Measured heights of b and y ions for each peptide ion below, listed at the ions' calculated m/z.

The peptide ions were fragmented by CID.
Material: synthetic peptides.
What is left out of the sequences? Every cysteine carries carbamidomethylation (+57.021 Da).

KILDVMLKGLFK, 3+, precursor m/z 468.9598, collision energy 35
[
147.113 : 3% <y1+>
242.186 : 2% <b2+>
294.181 : 6% <y2+>
296.694 : 2% <y5++>
353.237 : 6% <y6++>
355.270 : 2% <b3+>
407.265 : 1% <y3+>
418.757 : 7% <y7++>
464.287 : 11% <y4+>
468.291 : 6% <y8++>
525.804 : 8% <y9++>
556.349 : 2% <b10++>
569.366 : 7% <b5+>
582.346 : 47% <y10++>
592.382 : 14% <y5+>
629.883 : 6% <b11++>
638.888 : 100% <y11++>
700.406 : 5% <b6+>
705.466 : 19% <y6+>
813.490 : 5% <b7+>
836.506 : 3% <y7+>
1050.602 : 2% <y9+>
]

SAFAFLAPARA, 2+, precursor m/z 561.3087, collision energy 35
[
299.687 : 2% <y6++>
306.145 : 7% <b3+>
377.182 : 15% <b4+>
414.246 : 100% <y4+>
482.274 : 9% <y9++>
485.283 : 48% <y5+>
516.785 : 46% <b10++>
517.793 : 27% <y10++>
524.250 : 27% <b5+>
598.367 : 38% <y6+>
637.334 : 33% <b6+>
708.372 : 54% <b7+>
745.436 : 23% <y7+>
816.473 : 5% <y8+>
963.541 : 4% <y9+>
1032.562 : 1% <b10+>
]

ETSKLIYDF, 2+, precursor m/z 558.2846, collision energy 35
[
166.086 : 10% <y1+>
280.158 : 2% <b5++>
281.113 : 35% <y2+>
418.232 : 2% <b7++>
444.177 : 100% <y3+>
475.745 : 5% <b8++>
670.345 : 8% <y5+>
672.393 : 18% <b6+>
835.456 : 10% <b7+>
885.472 : 10% <y7+>
950.483 : 10% <b8+>
]

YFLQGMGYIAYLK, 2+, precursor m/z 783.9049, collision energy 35
[
260.197 : 13% <y2+>
311.139 : 41% <b2+>
385.726 : 4% <y6++>
414.237 : 4% <y7++>
423.260 : 22% <y3+>
424.223 : 22% <b3+>
479.757 : 4% <y8++>
494.297 : 37% <y4+>
552.282 : 15% <b4+>
607.381 : 20% <y5+>
609.303 : 17% <b5+>
628.839 : 78% <y11++>
702.373 : 22% <y12++>
740.344 : 80% <b6+>
770.445 : 43% <y6+>
797.365 : 7% <b7+>
827.466 : 61% <y7+>
958.507 : 22% <y8+>
960.428 : 11% <b8+>
1015.528 : 100% <y9+>
1073.512 : 17% <b9+>
1143.587 : 46% <y10+>
1144.550 : 63% <b10+>
1256.671 : 37% <y11+>
1307.613 : 17% <b11+>
1403.739 : 4% <y12+>
1420.697 : 20% <b12+>
]

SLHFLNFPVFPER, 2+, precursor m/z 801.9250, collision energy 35
[
338.182 : 14% <b3+>
401.214 : 27% <y3+>
485.251 : 17% <b4+>
548.283 : 16% <y4+>
598.335 : 22% <b5+>
647.351 : 3% <y5+>
701.867 : 100% <y11++>
712.378 : 19% <b6+>
744.404 : 68% <y6+>
758.409 : 2% <y12++>
859.446 : 44% <b7+>
891.472 : 31% <y7+>
956.499 : 2% <b8+>
1005.515 : 53% <y8+>
1055.567 : 12% <b9+>
1118.599 : 47% <y9+>
1202.636 : 37% <b10+>
1265.668 : 37% <y10+>
1402.727 : 1% <y11+>
1428.731 : 3% <b12+>
]

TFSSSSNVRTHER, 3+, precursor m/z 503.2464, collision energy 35
[
221.114 : 14% <y3++>
249.123 : 10% <b2+>
543.276 : 2% <y9++>
586.792 : 7% <y10++>
630.308 : 100% <y11++>
703.842 : 2% <y12++>
]

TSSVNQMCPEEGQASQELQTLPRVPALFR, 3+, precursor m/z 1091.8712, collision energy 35
[
478.295 : 7% <y8++>
534.837 : 2% <y9++>
585.361 : 3% <y10++>
603.361 : 2% <y5+>
617.289 : 2% <b6+>
649.391 : 2% <y11++>
702.430 : 1% <y6+>
705.933 : 2% <y12++>
748.329 : 3% <b7+>
770.454 : 3% <y13++>
834.483 : 3% <y14++>
877.999 : 3% <y15++>
908.360 : 4% <b8+>
913.518 : 10% <y16++>
955.584 : 2% <y8+>
977.547 : 5% <y17++>
1005.413 : 8% <b9+>
1068.668 : 3% <y9+>
1070.579 : 13% <y19++>
1134.455 : 2% <b10+>
1135.100 : 4% <y20++>
1183.627 : 100% <y21++>
1263.498 : 65% <b11+>
1286.592 : 2% <b23++>
1320.520 : 1% <b12+>
1329.162 : 34% <y23++>
1336.126 : 1% <b24++>
1384.653 : 2% <b25++>
1393.192 : 8% <y24++>
1420.171 : 1% <b26++>
1450.213 : 3% <y25++>
]

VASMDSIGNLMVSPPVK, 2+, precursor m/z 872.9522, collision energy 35
[
343.234 : 6% <y3+>
440.287 : 100% <y4+>
492.781 : 2% <y9++>
504.212 : 4% <b5+>
527.319 : 54% <y5+>
591.244 : 3% <b6+>
626.387 : 14% <y6+>
704.328 : 6% <b7+>
744.383 : 3% <y14++>
757.428 : 26% <y7+>
761.350 : 3% <b8+>
787.899 : 2% <y15++>
823.418 : 2% <y16++>
984.555 : 11% <y9+>
988.477 : 13% <b10+>
1041.576 : 41% <y10+>
1119.517 : 9% <b11+>
1154.660 : 9% <y11+>
1218.586 : 36% <b12+>
1241.692 : 8% <y12+>
1305.618 : 70% <b13+>
1356.719 : 5% <y13+>
1598.792 : 13% <b16+>
]

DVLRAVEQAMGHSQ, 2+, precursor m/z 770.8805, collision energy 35
[
234.108 : 3% <y2+>
371.167 : 6% <y3+>
428.189 : 11% <y4+>
456.251 : 2% <b8++>
484.288 : 6% <b4+>
491.769 : 2% <b9++>
555.325 : 3% <b5+>
559.229 : 15% <y5+>
607.291 : 4% <y11++>
630.266 : 11% <y6+>
654.393 : 76% <b6+>
663.833 : 8% <y12++>
697.846 : 100% <b13++>
713.367 : 24% <y13++>
758.325 : 6% <y7+>
783.436 : 24% <b7+>
887.368 : 12% <y8+>
911.495 : 20% <b8+>
982.532 : 28% <b9+>
986.436 : 3% <y9+>
1057.473 : 6% <y10+>
1113.572 : 49% <b10+>
1170.594 : 44% <b11+>
1213.574 : 1% <y11+>
1307.652 : 9% <b12+>
1394.685 : 2% <b13+>
]

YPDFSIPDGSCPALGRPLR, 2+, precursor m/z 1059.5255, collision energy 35
[
385.256 : 2% <y3+>
523.219 : 1% <b4+>
592.322 : 32% <y11++>
698.362 : 5% <y13++>
723.335 : 7% <b6+>
754.904 : 2% <y14++>
798.420 : 2% <y15++>
871.954 : 100% <y16++>
879.552 : 3% <y8+>
929.467 : 47% <y17++>
935.415 : 22% <b8+>
977.994 : 1% <y18++>
1039.583 : 1% <y9+>
1183.636 : 43% <y11+>
1239.499 : 1% <b11+>
1395.716 : 3% <y13+>
1733.795 : 2% <b16+>
1943.932 : 1% <b18+>
]

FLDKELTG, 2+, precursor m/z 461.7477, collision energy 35
[
177.087 : 9% <y2+>
261.160 : 34% <b2+>
373.708 : 1% <b6++>
376.187 : 5% <b3+>
388.213 : 1% <y7++>
424.232 : 55% <b7++>
504.282 : 2% <b4+>
547.309 : 5% <y5+>
633.324 : 2% <b5+>
662.336 : 100% <y6+>
746.408 : 23% <b6+>
775.420 : 5% <y7+>
847.456 : 2% <b7+>
]

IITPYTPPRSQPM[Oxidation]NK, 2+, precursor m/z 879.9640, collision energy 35
[
261.156 : 1% <y2+>
328.223 : 4% <b3+>
408.191 : 1% <y3+>
425.276 : 1% <b4+>
487.248 : 1% <y8++>
505.244 : 12% <y4+>
535.774 : 5% <y9++>
563.816 : 3% <b10++>
586.298 : 9% <y10++>
588.339 : 4% <b5+>
633.302 : 4% <y5+>
667.830 : 1% <y11++>
676.372 : 3% <b12++>
689.387 : 7% <b6+>
716.356 : 100% <y12++>
720.334 : 3% <y6+>
749.890 : 3% <b13++>
766.880 : 37% <y13++>
786.440 : 7% <b7+>
806.911 : 11% <b14++>
823.422 : 11% <y14++>
973.488 : 1% <y8+>
1039.594 : 4% <b9+>
1070.541 : 53% <y9+>
1126.625 : 3% <b10+>
1171.589 : 9% <y10+>
1254.684 : 20% <b11+>
1334.652 : 3% <y11+>
1431.705 : 14% <y12+>
1498.772 : 3% <b13+>
1532.753 : 1% <y13+>
]

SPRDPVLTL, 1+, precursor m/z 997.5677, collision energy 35
[
341.193 : 7% <b3+>
456.220 : 100% <b4+>
542.355 : 4% <y5+>
553.273 : 1% <b5+>
652.341 : 6% <b6+>
657.382 : 2% <y6+>
765.425 : 12% <b7+>
813.483 : 66% <y7+>
866.473 : 29% <b8+>
910.536 : 6% <y8+>
]

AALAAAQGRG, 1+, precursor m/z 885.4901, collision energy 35
[
256.166 : 2% <b3+>
289.162 : 3% <y3+>
327.203 : 11% <b4+>
398.240 : 27% <b5+>
417.220 : 5% <y4+>
469.277 : 32% <b6+>
488.258 : 11% <y5+>
559.295 : 14% <y6+>
597.336 : 15% <b7+>
630.332 : 12% <y7+>
654.357 : 7% <b8+>
743.416 : 9% <y8+>
810.458 : 100% <b9+>
814.453 : 6% <y9+>
]